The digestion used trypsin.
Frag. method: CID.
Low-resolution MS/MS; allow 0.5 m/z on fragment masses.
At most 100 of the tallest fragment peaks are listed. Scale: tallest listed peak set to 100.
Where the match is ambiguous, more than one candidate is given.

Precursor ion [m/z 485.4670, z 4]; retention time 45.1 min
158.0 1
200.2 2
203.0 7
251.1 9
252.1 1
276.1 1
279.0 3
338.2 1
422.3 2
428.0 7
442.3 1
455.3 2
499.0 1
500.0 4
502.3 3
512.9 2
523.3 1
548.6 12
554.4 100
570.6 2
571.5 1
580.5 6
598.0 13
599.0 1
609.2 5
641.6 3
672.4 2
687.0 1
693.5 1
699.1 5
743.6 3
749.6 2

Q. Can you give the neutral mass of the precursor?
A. 1937.839 Da. Working: subtract the proton mass 1.00728 from the m/z, then multiply by 4.

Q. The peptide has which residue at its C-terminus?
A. The residue is arginine (R).

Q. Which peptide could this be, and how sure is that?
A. FMYTDWADRHNPETR
Certainty: secure, 99%

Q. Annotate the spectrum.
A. 203.0 -> y3++, 502.3 -> y4, 512.9 -> y8++, 548.6 -> y9++, 641.6 -> y10++, 428.0 -> y10+++, 699.1 -> y11++, 500.0 -> y12+++, 554.4 -> y13+++, 598.0 -> y14+++, 279.0 -> b2, 251.1 -> a2

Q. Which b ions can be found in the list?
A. b2.

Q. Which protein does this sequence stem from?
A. Neuroligin-1 (Nlgn1, Q99K10, Mus musculus), residues 458 to 472 (not unique: other genes encoding it, 1).